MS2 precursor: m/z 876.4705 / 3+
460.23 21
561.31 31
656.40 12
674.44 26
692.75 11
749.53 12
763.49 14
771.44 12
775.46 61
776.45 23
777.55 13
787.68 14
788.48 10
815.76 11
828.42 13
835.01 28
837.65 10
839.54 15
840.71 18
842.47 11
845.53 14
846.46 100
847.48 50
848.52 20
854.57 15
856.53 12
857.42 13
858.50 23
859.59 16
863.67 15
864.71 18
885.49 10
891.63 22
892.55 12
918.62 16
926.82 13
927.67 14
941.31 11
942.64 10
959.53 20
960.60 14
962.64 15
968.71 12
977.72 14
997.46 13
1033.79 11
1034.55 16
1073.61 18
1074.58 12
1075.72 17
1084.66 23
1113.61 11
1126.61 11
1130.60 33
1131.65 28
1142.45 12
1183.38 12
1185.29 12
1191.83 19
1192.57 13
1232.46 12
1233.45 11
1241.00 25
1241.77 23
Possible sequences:
1. LKAN[Deamidated]EVDLLEEELGNLATLTDVVK (very likely)
Molecular formula: C115H195N27O42
Calculated mass: 2626.3953 Da
Precursor error: -2.1 ppm
Intensity explained: 54%
Bonds covered: 13 of 23
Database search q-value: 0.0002
Order not fixed by the main ion series: L1-D7, D21-V22, V23-K24
Ions assigned: y4+ = 460.23, y5+ = 561.31, y6+ = 674.44, y7+ = 775.46, y8+ = 846.46, y9+ = 959.53, y10+ = 1073.61, y11+ = 1130.60, b7+ = 771.44, b9+ = 997.46, b10+ = 1126.61, b12++ = 692.75, b13++ = 749.53, b15++ = 835.01, b16++ = 891.63, b20++ = 1084.66, b22++ = 1191.83, y8-H2O+ = 828.42, y11-NH3+ = 1113.61, b6+ or y6-H2O+ = 656.40, b18++ or y18-H2O++ = 977.72, y7+ 13C = 776.45, y8+ 13C = 847.48, y9+ 13C = 960.60, y10+ 13C = 1074.58, y11+ 13C = 1131.65

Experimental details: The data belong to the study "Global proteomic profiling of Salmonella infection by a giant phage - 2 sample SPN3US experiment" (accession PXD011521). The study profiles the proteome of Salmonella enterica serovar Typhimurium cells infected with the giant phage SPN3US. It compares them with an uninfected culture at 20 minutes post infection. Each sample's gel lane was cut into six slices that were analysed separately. enzyme=trypsin. The instrument in this experiment was LTQ Orbitrap Velos. Fragment masses are of low resolution, good to about 0.5 m/z.